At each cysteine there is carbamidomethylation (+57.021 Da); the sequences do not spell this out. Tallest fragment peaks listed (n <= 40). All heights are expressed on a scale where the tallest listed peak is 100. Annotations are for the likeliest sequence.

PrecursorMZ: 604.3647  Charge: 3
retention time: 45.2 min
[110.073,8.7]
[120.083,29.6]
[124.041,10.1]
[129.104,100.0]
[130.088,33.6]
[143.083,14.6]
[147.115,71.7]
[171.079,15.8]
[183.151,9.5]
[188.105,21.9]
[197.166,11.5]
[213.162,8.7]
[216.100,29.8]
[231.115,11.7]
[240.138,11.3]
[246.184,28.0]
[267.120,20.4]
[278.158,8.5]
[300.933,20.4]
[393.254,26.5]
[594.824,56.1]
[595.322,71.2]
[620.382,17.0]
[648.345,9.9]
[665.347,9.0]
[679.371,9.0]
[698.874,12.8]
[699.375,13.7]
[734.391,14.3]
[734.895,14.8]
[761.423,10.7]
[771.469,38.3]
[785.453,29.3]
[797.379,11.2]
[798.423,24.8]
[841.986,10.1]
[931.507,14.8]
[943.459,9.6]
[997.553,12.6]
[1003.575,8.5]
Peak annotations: 129.104 -> y1-H2O, 147.115 -> y1, 771.469 -> y7, 130.088 -> y1-NH3, 785.453 -> y14++, 246.184 -> y2, 841.986 -> y15++, 679.371 -> y12++
Peptide matches: {"KILVVDDEKPISDIVK": "strong, 90%"}
PTMs: none
Elemental formula: C82H143N19O26
Theoretical neutral mass: 1810.0452 Da
Error: +14.9 ppm
Intensity explained: 36%
Backbone bonds with an ion: 6 of 15

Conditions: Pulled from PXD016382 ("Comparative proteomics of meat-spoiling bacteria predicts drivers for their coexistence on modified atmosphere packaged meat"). Proteins were proteolysed with trypsin. Recorded with HCD fragmentation (instrument: Q Exactive HF-X).